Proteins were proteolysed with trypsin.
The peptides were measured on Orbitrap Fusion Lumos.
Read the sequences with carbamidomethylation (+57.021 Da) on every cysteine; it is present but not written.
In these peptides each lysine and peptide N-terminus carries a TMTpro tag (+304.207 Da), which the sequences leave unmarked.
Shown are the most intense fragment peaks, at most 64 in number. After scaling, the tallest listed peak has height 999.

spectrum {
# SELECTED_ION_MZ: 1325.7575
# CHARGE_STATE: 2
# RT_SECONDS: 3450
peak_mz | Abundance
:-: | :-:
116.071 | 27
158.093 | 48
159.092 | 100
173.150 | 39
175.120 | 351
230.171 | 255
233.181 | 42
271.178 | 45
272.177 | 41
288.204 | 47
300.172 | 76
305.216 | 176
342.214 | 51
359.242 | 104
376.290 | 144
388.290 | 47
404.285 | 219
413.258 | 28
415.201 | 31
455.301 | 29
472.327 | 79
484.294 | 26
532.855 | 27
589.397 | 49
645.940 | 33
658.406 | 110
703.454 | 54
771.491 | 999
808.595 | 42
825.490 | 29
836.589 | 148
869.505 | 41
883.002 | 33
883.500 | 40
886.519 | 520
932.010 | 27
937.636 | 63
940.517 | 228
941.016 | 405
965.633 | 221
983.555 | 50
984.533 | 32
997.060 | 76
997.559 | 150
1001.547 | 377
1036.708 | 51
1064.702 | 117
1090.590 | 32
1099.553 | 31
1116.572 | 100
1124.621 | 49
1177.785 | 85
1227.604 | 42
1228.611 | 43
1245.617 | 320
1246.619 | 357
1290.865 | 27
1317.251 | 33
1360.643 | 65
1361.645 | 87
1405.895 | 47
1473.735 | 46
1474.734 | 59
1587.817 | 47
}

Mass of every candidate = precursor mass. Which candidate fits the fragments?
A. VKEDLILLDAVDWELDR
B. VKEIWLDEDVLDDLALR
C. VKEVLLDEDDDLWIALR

C = VKEVLLDEDDDLWIALR.

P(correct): 99%
Matched peaks: 175.120 y1; 288.204 y2; 359.242 y3; 472.327 y4; 658.406 y5; 771.491 y6; 886.519 y7; 1001.547 y8; 1116.572 y9; 1245.617 y10; 1360.643 y11; 1473.735 y12; 404.285 b1; 836.589 b2; 965.633 b3; 1064.702 b4; 1177.785 b5; 1290.865 b6; 1405.895 b7; 825.490 b9^2+; 883.002 b10^2+; 940.517 b11^2+; 997.060 b12^2+; 158.093 y1-17; 271.178 y2-17; 342.214 y3-17; 455.301 y4-17; 1099.553 y9-17; 1227.604 y10-18; 932.010 b11-17^2+; 376.290 a1; 808.595 a2; 937.636 a3; 1036.708 a4; 1317.251 prec-17^2+; 272.177 internal LW-28; 300.172 internal LW; 413.258 internal LWI; 415.201 internal DLW; 484.294 internal LWIA; 159.092 immonium W; 305.216 tag ion; 883.500 b10^2+ iso1; 941.016 b11^2+ iso1; 997.559 b12^2+ iso1; 1228.611 y10-18 iso1; 1246.619 y10 iso1; 1361.645 y11 iso1; 1474.734 y12 iso1